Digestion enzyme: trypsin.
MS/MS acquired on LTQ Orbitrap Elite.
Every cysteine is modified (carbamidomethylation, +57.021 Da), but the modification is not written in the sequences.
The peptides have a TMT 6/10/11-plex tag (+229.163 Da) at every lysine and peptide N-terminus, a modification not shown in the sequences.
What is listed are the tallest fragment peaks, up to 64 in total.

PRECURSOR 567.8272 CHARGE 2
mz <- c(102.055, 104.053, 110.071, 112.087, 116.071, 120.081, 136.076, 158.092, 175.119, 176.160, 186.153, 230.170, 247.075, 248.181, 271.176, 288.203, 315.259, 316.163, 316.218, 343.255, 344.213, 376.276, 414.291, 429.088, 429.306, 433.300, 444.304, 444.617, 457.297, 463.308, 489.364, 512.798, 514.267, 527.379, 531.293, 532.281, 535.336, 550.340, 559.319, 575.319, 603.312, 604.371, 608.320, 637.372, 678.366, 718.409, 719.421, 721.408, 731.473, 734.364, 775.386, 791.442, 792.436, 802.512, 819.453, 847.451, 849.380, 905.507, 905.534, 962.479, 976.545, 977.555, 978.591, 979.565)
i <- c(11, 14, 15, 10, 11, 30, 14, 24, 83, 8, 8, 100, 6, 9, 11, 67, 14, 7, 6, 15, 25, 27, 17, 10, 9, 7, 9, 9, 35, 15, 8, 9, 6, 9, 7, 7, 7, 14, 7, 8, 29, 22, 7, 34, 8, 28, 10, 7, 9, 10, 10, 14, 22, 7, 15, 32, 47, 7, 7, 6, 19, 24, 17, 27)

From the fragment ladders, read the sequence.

In neutral form, the 2+ precursor at m/z 567.8272 has a mass of 1133.640 Da.

y ladder as read from the C-terminus, with water plus a proton (19.018) as the base:
y1 175.119: +156.101 = R
y2 288.203: +113.084 = L/I
y4 531.293: +243.090 = a mass that would fit D + Q, or E + N, or G + W
y6 791.442: +260.149 = a mass that would fit F + L/I
Step from the last y ion to MH+: 343.21 = N with the terminal +229.16

Stepping through the b ions from the N-terminus, beginning from a proton (1.007):
b1 344.213: +343.206 = N with the terminal +229.16
b2 457.297: +113.084 = L/I
b3 604.371: +147.074 = F
b4 718.409: +114.038 = N
b5 847.451: +129.042 = E
Last b ion to whole peptide (MH+, less water): 269.19 = a mass that would fit L/I + R

Answer: the peptide is NLFNELR, with calculated mass 1133.640 Da. The ladders do not distinguish L from I.

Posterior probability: 95%
Ions assigned: y1+ 175.119 | y2+ 288.203 | y4+ 531.293 | y6+ 791.442 | b1+ 344.213 | b2+ 457.297 | b3+ 604.371 | b4+ 718.409 | b5+ 847.451 | y1-NH3+ 158.092 | y2-NH3+ 271.176 | y4-NH3+ 514.267 | a1+ 316.218 | a2+ 429.306 | a5+ 819.453 | prec-NH3++ 559.319 | Imm-E 102.055 | Imm-R-NH3 112.087 | Imm-F 120.081 | cleaved tag 230.170